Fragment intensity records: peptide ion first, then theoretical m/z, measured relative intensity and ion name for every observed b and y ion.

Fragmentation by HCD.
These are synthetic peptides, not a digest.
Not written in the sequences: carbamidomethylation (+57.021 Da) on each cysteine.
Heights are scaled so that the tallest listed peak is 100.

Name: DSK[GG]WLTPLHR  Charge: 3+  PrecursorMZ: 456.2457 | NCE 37
156.593 [1] "y2 2+"; 175.119 [35] "y1";
203.066 [3] "b2"; 213.135 [2] "y3 2+";
261.661 [20] "y4 2+"; 312.178 [24] "y2";
425.262 [24] "y3"; 445.204 [7] "b3";
522.315 [100] "y4"; 623.362 [29] "y5";
631.283 [4] "b4"; 736.446 [8] "y6";
744.367 [2] "b5"; 922.526 [3] "y7"

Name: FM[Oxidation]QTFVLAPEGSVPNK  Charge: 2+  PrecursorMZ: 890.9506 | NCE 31
147.113 [3] "y1"; 261.156 [8] "y2";
295.111 [33] "b2"; 358.208 [100] "y3";
414.217 [2] "y8 2+"; 423.170 [22] "b3";
457.277 [8] "y4"; 524.217 [13] "b4";
544.309 [3] "y5"; 601.330 [13] "y6";
671.286 [8] "b5"; 730.373 [4] "y7";
770.354 [8] "b6"; 827.426 [91] "y8";
883.438 [4] "b7"; 898.463 [55] "y9";
954.475 [5] "b8"; 1011.547 [45] "y10";
1110.615 [29] "y11"; 1257.684 [21] "y12";
1358.731 [10] "y13"; 1486.790 [6] "y14"

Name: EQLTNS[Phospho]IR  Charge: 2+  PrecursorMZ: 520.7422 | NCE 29
175.119 [41] "y1"; 258.108 [45] "b2";
288.203 [33] "y2"; 335.650 [9] "y5 2+";
392.192 [15] "y6 2+"; 455.201 [17] "y3";
569.244 [31] "y4"; 670.292 [100] "y5";
783.376 [74] "y6"